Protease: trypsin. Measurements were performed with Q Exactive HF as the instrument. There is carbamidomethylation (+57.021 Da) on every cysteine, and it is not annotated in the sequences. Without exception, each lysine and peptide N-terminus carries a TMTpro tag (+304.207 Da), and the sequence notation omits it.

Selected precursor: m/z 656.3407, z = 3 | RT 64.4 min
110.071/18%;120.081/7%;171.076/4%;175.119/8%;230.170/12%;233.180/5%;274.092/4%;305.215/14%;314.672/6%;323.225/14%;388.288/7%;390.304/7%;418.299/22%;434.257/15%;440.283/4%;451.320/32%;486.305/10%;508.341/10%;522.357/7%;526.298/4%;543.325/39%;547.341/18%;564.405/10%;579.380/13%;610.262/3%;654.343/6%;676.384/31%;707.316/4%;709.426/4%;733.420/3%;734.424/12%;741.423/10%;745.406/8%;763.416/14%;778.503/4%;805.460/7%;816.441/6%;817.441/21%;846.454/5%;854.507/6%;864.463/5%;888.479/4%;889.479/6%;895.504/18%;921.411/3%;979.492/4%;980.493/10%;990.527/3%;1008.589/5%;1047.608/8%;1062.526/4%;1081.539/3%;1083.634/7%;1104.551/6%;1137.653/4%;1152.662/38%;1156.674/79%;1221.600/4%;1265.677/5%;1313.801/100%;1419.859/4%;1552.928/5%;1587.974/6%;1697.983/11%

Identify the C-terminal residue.
R, arginine.

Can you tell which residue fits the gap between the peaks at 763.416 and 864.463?
Difference 101.047, in line with threonine (T) (residue mass 101.048).

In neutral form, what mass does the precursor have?
That works out to 1966.000 Da: (m/z − 1.00728) × 3.

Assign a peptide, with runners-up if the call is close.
{"EIESTDTACIGPTLR": "99%"}

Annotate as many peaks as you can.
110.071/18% ?;120.081/7% ?;171.076/4% ?;175.119/8% y_1;230.170/12% ?;233.180/5% ?;274.092/4% ?;305.215/14% whole tag;314.672/6% ?;323.225/14% ?;388.288/7% ?;390.304/7% ?;418.299/22% ?;434.257/15% b_1;440.283/4% ?;451.320/32% ?;486.305/10% y_4;508.341/10% ?;522.357/7% ?;526.298/4% y_5-NH3;543.325/39% y_5;547.341/18% b_2;564.405/10% ?;579.380/13% ?;610.262/3% ?;654.343/6% ?;676.384/31% b_3;707.316/4% ?;709.426/4% ?;733.420/3% ?;734.424/12% ?;741.423/10% ?;745.406/8% b_4-H2O;763.416/14% b_4;778.503/4% ?;805.460/7% ?;816.441/6% y_7;817.441/21% ?;846.454/5% b_5-H2O;854.507/6% ?;864.463/5% b_5;888.479/4% ?;889.479/6% ?;895.504/18% ?;921.411/3% ?;979.492/4% b_6;980.493/10% ?;990.527/3% ?;1008.589/5% ?;1047.608/8% ?;1062.526/4% b_7-H2O;1081.539/3% ?;1083.634/7% ?;1104.551/6% ?;1137.653/4% ?;1152.662/38% ?;1156.674/79% ?;1221.600/4% ?;1265.677/5% ?;1313.801/100% ?;1419.859/4% ?;1552.928/5% ?;1587.974/6% ?;1697.983/11% ?

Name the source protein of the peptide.
Exocyst complex component (Exoc6b, A0ABK0M2U2), residues 23 to 37.

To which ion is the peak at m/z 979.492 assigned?
The peak at m/z 979.492 comes from b_6, that is, the first 6 residues (EIESTD), charge 1+.

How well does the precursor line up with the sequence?
Theoretical m/z = 656.3407, thus error = 0.0 ppm.